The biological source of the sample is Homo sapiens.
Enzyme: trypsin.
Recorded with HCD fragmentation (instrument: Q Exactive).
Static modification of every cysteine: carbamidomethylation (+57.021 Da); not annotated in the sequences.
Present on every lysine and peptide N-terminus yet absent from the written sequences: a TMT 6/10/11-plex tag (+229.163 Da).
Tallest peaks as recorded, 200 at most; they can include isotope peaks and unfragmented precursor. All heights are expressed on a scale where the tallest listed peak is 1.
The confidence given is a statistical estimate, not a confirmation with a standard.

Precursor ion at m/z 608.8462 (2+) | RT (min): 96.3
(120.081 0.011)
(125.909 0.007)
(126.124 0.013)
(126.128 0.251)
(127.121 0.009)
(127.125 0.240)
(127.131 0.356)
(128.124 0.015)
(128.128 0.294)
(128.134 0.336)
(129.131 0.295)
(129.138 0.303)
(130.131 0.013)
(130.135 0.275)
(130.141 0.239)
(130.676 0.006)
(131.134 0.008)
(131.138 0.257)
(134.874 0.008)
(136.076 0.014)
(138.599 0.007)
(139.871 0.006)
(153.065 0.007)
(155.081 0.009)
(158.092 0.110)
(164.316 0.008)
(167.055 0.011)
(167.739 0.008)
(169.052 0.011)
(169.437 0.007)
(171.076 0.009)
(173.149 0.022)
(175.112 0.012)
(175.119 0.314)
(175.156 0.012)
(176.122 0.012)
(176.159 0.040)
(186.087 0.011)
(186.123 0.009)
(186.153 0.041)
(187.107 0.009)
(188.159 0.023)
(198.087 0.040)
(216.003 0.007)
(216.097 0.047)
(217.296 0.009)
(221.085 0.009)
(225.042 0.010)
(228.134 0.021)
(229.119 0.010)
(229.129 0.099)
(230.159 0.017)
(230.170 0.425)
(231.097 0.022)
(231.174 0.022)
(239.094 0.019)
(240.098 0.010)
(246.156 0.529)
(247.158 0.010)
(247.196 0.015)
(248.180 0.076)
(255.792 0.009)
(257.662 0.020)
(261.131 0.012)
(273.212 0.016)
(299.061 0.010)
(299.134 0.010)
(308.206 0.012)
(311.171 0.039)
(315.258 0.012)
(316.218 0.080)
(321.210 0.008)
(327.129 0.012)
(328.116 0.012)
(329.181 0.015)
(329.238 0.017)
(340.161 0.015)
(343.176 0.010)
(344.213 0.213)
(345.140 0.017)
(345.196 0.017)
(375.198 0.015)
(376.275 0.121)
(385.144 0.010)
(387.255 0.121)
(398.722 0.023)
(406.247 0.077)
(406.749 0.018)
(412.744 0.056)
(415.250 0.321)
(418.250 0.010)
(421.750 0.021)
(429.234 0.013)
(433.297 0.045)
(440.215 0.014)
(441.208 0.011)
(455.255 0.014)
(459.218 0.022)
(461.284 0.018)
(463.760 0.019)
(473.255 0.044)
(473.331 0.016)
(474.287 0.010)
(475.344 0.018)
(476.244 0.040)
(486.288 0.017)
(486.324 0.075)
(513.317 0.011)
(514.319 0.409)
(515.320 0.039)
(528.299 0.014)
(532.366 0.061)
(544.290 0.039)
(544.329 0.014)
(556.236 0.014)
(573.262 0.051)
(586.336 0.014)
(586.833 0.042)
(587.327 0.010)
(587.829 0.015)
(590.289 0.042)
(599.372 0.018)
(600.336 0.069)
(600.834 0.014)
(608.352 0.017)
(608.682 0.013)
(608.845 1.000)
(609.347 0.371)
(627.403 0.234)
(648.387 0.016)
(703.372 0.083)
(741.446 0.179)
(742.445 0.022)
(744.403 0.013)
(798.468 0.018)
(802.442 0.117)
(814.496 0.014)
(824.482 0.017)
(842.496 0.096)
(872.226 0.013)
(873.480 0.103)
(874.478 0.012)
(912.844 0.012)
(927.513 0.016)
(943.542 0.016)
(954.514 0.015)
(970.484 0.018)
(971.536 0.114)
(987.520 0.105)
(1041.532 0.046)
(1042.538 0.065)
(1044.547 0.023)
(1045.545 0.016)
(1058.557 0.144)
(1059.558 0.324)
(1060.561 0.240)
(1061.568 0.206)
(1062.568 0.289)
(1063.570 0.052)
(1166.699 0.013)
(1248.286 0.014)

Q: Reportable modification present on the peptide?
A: No reportable modification.

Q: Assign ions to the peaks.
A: 175.12 = y1 | 246.16 = y2 | 375.20 = y3 | 476.24 = y4 | 590.29 = y5 | 703.37 = y6 | 802.44 = y7 | 873.48 = y8 | 344.21 = b1 | 415.25 = b2 | 514.32 = b3 | 627.40 = b4 | 741.45 = b5 | 842.50 = b6 | 971.54 = b7 | 158.09 = y1-NH3 | 229.13 = y2-NH3 | 459.22 = y4-NH3 | 573.26 = y5-NH3 | 824.48 = b6-H2O | 954.51 = b7-NH3 | 316.22 = a1 | 387.26 = a2 | 486.32 = a3 | 814.50 = a6 | 943.54 = a7 | 600.34 = precursor-NH3++ | 608.85 = precursor++ | 198.09 = int. NT-H2O | 216.10 = int. NT | 228.13 = int. LN | 231.10 = int. TE | 311.17 = int. LNT-H2O | 327.13 = int. NTE-H2O | 329.18 = int. LNT | 345.14 = int. NTE | 230.17 = tag ion | 126.12 = reporter ion | 126.13 = reporter ion | 127.12 = reporter ion | 127.13 = reporter ion | 127.13 = reporter ion | 128.12 = reporter ion | 128.13 = reporter ion | 128.13 = reporter ion | 129.13 = reporter ion | 129.14 = reporter ion | 130.13 = reporter ion | 130.14 = reporter ion | 130.14 = reporter ion | 131.13 = reporter ion | 131.14 = reporter ion | 176.12 = y1 iso1 | 231.17 = tag ion iso1 | 247.16 = y2 iso1 | 515.32 = b3 iso1 | 600.83 = precursor-NH3++ iso1 | 609.35 = precursor++ iso1 | 742.45 = b5 iso1 | 874.48 = y8 iso1

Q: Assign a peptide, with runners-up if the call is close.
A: NAVLNTEAR (near certain)

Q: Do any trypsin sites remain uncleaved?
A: None.

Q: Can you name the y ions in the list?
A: y1, y2, y3, y4, y5, y6, y7 and y8.

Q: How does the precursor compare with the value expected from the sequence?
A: Computed m/z 608.8460, giving +0.3 ppm error.

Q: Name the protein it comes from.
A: BOS complex subunit NCLN (NCLN, Q969V3), residues 65 to 73.